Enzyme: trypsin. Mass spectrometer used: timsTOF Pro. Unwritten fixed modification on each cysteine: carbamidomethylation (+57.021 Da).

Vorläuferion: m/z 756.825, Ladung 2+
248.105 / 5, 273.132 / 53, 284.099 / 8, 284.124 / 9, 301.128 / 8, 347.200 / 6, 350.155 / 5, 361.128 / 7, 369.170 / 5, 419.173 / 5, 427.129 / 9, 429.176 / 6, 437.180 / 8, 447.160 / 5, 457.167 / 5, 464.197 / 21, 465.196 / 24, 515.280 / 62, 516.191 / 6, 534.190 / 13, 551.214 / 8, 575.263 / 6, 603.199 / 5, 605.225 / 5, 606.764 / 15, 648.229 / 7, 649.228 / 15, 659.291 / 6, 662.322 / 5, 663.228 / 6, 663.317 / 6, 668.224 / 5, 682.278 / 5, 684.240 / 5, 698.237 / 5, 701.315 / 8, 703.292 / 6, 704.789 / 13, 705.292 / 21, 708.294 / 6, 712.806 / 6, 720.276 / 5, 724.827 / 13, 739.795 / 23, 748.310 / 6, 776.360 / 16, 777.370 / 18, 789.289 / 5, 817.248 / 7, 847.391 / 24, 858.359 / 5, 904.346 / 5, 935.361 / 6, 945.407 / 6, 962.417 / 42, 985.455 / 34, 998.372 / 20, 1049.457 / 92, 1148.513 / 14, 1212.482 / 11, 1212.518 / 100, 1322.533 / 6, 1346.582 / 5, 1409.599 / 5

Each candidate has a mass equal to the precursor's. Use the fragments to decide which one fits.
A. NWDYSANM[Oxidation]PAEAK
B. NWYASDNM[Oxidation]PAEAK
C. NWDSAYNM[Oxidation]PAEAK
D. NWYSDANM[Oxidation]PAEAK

D.

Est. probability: 99%
Peak annotations: a2 273.132, b2-NH3 284.099, b2 301.128, int WYS-H2O 419.173, int WYS 437.180, b3-NH3 447.160, b3 464.197, y5 515.280, b4-NH3 534.190, b4 551.214, y11++ 606.764, b5-H2O 648.229, b5-NH3 649.228, y6 662.322, b6-NH3 720.276, p-CH4SO++ 724.827, p-NH3++ 748.310, y7 776.360, y8 847.391, y9-NH3 945.407, y9 962.417, y10-CH4SO 985.455, b8 998.372, y10 1049.457, y11-CH4SO 1148.513, y11 1212.518